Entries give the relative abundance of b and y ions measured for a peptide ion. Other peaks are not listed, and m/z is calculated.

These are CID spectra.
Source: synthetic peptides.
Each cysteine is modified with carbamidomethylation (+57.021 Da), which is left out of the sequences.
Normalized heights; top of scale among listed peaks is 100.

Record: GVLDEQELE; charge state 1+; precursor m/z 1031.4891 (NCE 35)
- [514.2507,4] "b5"
- [518.2457,3] "y4"
- [642.3093,11] "b6"
- [647.2883,2] "y5"
- [762.3152,3] "y6"
- [771.3519,39] "b7"
- [875.3993,14] "y7"
- [884.4360,100] "b8"

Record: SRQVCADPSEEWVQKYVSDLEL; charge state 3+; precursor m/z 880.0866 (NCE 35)
- [261.1445,2] "y2"
- [316.1527,2] "b5^2"
- [374.2286,2] "y3"
- [471.2674,2] "b4"
- [489.2555,1] "y4"
- [576.2875,7] "y5"
- [630.2697,2] "b11^2"
- [631.2980,1] "b5"
- [675.3560,3] "y6"
- [702.3351,3] "b6"
- [723.3093,7] "b12^2"
- [772.8436,14] "b13^2"
- [817.3621,9] "b7"
- [819.4065,1] "y13^2"
- [836.8729,56] "b14^2"
- [838.4193,10] "y7"
- [862.9225,3] "y14^2"
- [900.9203,10] "b15^2"
- [911.4489,5] "y15^2"
- [914.4149,1] "b8"
- [966.5142,2] "y8"
- [968.9623,1] "y16^2"
- [982.4520,21] "b16^2"
- [1031.9862,100] "b17^2"
- [1075.5022,21] "b18^2"
- [1094.5729,4] "y9"
- [1130.4895,1] "b10"
- [1133.0156,58] "b19^2"
- [1134.0305,25] "y19^2"
- [1189.5577,60] "b20^2"
- [1193.6412,5] "y10"
- [1254.0790,15] "b21^2"
- [1259.5321,1] "b11"
- [1544.6798,1] "b13"

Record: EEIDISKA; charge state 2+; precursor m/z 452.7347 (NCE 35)
- [218.1499,10] "y2"
- [259.0925,3] "b2"
- [305.1819,100] "y3"
- [323.6921,13] "y6^2"
- [372.1765,2] "b3"
- [408.2109,13] "b7^2"
- [418.2660,26] "y4"
- [487.2035,1] "b4"
- [533.2930,36] "y5"
- [600.2875,1] "b5"
- [646.3770,11] "y6"
- [687.3196,2] "b6"
- [815.4146,1] "b7"

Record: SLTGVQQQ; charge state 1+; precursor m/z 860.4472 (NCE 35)
- [275.1350,8] "y2"
- [302.1711,2] "b3"
- [359.1925,4] "b4"
- [403.1936,33] "y3"
- [458.2609,15] "b5"
- [502.2620,6] "y4"
- [559.2834,12] "y5"
- [586.3195,30] "b6"
- [660.3311,97] "y6"
- [714.3781,100] "b7"

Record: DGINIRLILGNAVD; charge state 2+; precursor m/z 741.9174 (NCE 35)
- [233.1132,3] "y2"
- [286.1397,6] "b3"
- [304.1503,4] "y3"
- [400.1827,3] "b4"
- [418.1932,2] "y4"
- [448.2716,1] "b8^2"
- [475.2147,23] "y5"
- [504.8137,1] "b9^2"
- [513.2667,5] "b5"
- [533.3244,2] "b10^2"
- [542.3297,1] "y10^2"
- [588.2988,34] "y6"
- [590.3458,9] "b11^2"
- [599.3511,4] "y11^2"
- [625.8644,100] "b12^2"
- [655.8932,6] "y12^2"
- [669.3679,19] "b6"
- [675.3986,68] "b13^2"
- [684.4039,31] "y13^2"
- [701.3828,6] "y7"
- [782.4519,5] "b7"
- [814.4669,6] "y8"
- [895.5359,54] "b8"
- [970.5680,10] "y9"
- [1008.6201,83] "b9"
- [1065.6415,10] "b10"
- [1083.6521,4] "y10"
- [1179.6844,15] "b11"
- [1197.6949,9] "y11"
- [1250.7216,12] "b12"

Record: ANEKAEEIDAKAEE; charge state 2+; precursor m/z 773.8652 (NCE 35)
- [277.1030,2] "y2"
- [315.1299,10] "b3"
- [348.1401,11] "y3"
- [386.6772,6] "b7^2"
- [388.1953,3] "y7^2"
- [443.2249,15] "b4"
- [452.7166,3] "y8^2"
- [476.2351,16] "y4"
- [514.2620,31] "b5"
- [517.2379,11] "y9^2"
- [536.2513,6] "b10^2"
- [547.2722,48] "y5"
- [600.2988,11] "b11^2"
- [616.8039,8] "y11^2"
- [635.8173,29] "b12^2"
- [643.3046,11] "b6"
- [662.2991,31] "y6"
- [681.3252,5] "y12^2"
- [700.3386,100] "b13^2"
- [738.3466,21] "y13^2"
- [885.4312,19] "b8"
- [904.4258,19] "y8"
- [1000.4582,35] "b9"
- [1033.4684,23] "y9"
- [1071.4952,23] "b10"
- [1104.5055,29] "y10"
- [1199.5902,18] "b11"
- [1232.6005,3] "y11"
- [1270.6273,6] "b12"

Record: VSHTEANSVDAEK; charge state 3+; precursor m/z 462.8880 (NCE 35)
- [147.1128,13] "y1"
- [187.1077,20] "b2"
- [276.1554,13] "y2"
- [281.1476,20] "y5^2"
- [313.1506,20] "b6^2"
- [324.1666,27] "b3"
- [347.1925,87] "y3"
- [370.1721,53] "b7^2"
- [381.6851,47] "y7^2"
- [413.6881,40] "b8^2"
- [417.2036,7] "y8^2"
- [462.2195,20] "y4"
- [520.7358,20] "b10^2"
- [554.2569,20] "b5"
- [561.2878,100] "y5"
- [600.7782,33] "y11^2"
- [625.2940,47] "b6"
- [644.2942,13] "y12^2"
- [648.3199,100] "y6"
- [739.3369,33] "b7"
- [762.3629,13] "y7"
- [826.3690,27] "b8"

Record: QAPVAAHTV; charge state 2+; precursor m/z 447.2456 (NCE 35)
- [200.1030,18] "b2"
- [347.6978,100] "y7^2"
- [356.1928,14] "y3"
- [427.2299,36] "y4"
- [498.2671,73] "y5"
- [694.3882,55] "y7"

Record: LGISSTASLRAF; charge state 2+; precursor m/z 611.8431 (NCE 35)
- [237.1234,4] "y2"
- [284.1969,5] "b3"
- [371.2289,17] "b4"
- [383.2163,3] "y7^2"
- [393.2245,16] "y3"
- [426.7323,21] "y8^2"
- [458.2609,4] "b5"
- [470.2484,2] "y9^2"
- [493.7851,10] "b10^2"
- [506.3085,24] "y4"
- [526.7904,7] "y10^2"
- [529.3036,37] "b11^2"
- [555.3011,4] "y11^2"
- [559.3086,4] "b6"
- [593.3406,100] "y5"
- [630.3457,5] "b7"
- [664.3777,28] "y6"
- [717.3777,2] "b8"
- [765.4254,24] "y7"
- [830.4618,4] "b9"
- [852.4574,30] "y8"
- [939.4894,36] "y9"
- [986.5629,14] "b10"
- [1052.5735,2] "y10"
- [1057.6000,4] "b11"
- [1109.5950,2] "y11"

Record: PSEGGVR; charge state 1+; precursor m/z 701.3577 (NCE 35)
- [274.1874,2] "y2"
- [314.1347,5] "b3"
- [331.2088,4] "y3"
- [371.1561,12] "b4"
- [388.2303,100] "y4"
- [428.1776,4] "b5"
- [517.2729,6] "y5"
- [527.2460,21] "b6"
- [604.3049,5] "y6"

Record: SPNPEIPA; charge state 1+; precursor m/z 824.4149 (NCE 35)
- [299.1350,5] "b3"
- [300.1918,38] "y3"
- [396.1878,2] "b4"
- [429.2344,3] "y4"
- [525.2303,100] "b5"
- [526.2871,73] "y5"
- [640.3301,28] "y6"
- [737.3828,2] "y7"